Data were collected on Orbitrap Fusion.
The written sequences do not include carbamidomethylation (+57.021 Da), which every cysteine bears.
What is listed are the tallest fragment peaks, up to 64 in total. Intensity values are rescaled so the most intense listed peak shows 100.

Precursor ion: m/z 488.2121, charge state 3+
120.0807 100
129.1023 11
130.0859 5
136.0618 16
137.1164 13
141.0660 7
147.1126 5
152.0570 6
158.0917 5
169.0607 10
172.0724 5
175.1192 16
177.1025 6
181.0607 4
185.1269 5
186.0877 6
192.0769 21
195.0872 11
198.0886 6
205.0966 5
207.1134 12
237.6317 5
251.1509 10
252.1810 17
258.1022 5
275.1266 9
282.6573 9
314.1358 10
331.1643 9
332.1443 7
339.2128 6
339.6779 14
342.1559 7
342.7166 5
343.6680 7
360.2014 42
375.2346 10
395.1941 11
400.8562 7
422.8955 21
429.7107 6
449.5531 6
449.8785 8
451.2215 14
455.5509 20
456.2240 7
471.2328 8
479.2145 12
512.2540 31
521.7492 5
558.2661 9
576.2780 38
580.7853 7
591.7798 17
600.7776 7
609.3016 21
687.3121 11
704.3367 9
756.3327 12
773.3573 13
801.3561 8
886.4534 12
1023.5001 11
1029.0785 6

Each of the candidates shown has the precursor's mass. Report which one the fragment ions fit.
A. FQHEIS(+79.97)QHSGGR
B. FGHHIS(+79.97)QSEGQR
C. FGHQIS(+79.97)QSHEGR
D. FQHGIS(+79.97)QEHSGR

B = FGHHIS(+79.97)QSEGQR.

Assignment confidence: 99%
Interpreted peaks: Imm-F (120.0807) | y1-NH3+ (158.0917) | y1+ (175.1192) | a2+ (177.1025) | int(GQ) (186.0877) | int(GH) (195.0872) | b2+ (205.0966) | int(HI) (251.1509) | int(HH) (275.1266) | b6-H3PO4++ (331.1643) | int(GHH) (332.1443) | b3+ (342.1559) | y6-H2O++ (343.6680) | y3+ (360.2014) | b7-H3PO4++ (395.1941) | a4+ (451.2215) | p-H3PO4+++ (455.5509) | y4-H2O+ (471.2328) | b4+ (479.2145) | y9-H3PO4++ (512.2540) | y5-H2O+ (558.2661) | y5+ (576.2780) | y10-H3PO4++ (580.7853) | y11-H3PO4++ (609.3016) | y6-NH3+ (687.3121) | y6+ (704.3367) | y7-H3PO4+ (773.3573) | y8-H3PO4+ (886.4534) | y9-H3PO4+ (1023.5001)